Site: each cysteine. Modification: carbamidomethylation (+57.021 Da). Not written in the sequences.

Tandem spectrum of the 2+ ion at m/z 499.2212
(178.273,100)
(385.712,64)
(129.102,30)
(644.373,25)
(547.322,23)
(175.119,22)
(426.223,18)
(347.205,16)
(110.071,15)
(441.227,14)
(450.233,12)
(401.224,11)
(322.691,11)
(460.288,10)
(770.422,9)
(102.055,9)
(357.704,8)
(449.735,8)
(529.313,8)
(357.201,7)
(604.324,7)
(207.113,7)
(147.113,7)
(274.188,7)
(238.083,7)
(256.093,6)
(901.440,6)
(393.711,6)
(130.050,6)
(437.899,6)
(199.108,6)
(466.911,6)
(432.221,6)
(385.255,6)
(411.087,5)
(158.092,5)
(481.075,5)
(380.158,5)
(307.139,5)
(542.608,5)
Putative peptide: not identified
Measured neutral mass: 996.428 Da

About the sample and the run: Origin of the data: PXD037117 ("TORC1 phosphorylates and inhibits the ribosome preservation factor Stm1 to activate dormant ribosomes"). The study's record names Saccharomyces cerevisiae and Homo sapiens. Sample details: extract: phosphopeptides (Fe(III)-IMAC enrichment). The spectra were recorded on Orbitrap Fusion Lumos.